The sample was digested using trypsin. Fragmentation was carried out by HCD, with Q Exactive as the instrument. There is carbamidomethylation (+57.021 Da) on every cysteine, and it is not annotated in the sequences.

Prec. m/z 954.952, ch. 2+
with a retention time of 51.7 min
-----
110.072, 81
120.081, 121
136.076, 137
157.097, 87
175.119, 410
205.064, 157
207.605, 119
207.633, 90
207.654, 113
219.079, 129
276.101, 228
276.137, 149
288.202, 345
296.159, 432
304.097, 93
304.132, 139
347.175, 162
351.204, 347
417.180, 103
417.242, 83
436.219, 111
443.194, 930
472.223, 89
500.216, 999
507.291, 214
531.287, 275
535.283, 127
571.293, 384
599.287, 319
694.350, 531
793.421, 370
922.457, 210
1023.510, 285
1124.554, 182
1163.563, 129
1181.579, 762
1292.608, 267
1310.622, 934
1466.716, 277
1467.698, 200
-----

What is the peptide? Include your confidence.
[Gln->pyro-Glu]-QIAM[Oxidation]GVEGTTEVYNEIR
P(correct): 0.99

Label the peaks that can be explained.
175.119 [y1]; 288.202 [y2]; 417.242 [y3]; 531.287 [y4]; 694.350 [y5]; 793.421 [y6]; 922.457 [y7]; 1023.510 [y8]; 1124.554 [y9]; 1181.579 [y10]; 1310.622 [y11]; 1466.716 [y13]; 296.159 [b3]; 443.194 [b4]; 500.216 [b5]; 599.287 [b6]; 1163.563 [y10-18]; 1292.608 [y11-18]; 436.219 [b5-64]; 535.283 [b6-64]; 472.223 [a5]; 571.293 [a6]; 157.097 [GV internal]; 205.064 [M[Oxidation]G internal]; 219.079 [AM[Oxidation] internal]; 276.101 [AM[Oxidation]G internal]; 304.132 [M[Oxidation]GV internal]; 136.076 [immonium Y]